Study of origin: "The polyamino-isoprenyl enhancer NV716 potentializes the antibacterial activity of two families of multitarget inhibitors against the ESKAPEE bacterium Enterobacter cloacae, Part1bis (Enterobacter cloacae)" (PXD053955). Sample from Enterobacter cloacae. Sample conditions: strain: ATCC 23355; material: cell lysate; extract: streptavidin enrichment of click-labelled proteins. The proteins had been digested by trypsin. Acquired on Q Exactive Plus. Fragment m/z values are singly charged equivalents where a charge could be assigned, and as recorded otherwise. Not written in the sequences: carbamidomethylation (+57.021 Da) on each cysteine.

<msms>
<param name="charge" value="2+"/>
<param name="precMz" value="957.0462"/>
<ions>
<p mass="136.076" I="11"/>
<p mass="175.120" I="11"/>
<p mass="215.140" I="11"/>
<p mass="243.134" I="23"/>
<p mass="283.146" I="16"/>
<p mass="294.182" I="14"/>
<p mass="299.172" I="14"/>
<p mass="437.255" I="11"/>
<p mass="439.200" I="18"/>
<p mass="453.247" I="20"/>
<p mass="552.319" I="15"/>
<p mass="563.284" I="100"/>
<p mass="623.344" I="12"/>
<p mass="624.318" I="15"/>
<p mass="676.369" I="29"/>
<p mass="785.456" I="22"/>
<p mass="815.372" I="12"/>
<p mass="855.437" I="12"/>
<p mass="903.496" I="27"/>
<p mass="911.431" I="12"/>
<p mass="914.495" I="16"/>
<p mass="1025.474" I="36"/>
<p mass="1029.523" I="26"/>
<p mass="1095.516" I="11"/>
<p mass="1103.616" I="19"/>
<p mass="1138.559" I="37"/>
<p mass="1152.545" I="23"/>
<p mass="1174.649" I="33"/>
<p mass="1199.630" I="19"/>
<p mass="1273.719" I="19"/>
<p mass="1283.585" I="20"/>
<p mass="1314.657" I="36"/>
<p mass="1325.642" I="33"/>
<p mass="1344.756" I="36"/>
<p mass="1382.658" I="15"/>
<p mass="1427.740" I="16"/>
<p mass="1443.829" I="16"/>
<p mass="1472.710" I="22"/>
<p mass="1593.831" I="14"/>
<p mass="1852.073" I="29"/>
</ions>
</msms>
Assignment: QGLK(carb)VAVATVGAVLPGDFK 90%
Calculated mass: 1912.0782 Da | Precursor error: -0.2 ppm | Protein match: Phenylalanine--tRNA ligase beta subunit (pheT, A0A4Q2E862) | Measured neutral mass: 1912.078 Da
Peak identities: y2 (294.182); b3 (299.172); b4-NH3 (453.247); y5 (563.284); y6 (676.369); y9 (903.496); y11 (1103.616); y12 (1174.649); y13 (1273.719); y14 (1344.756); y15 (1443.829)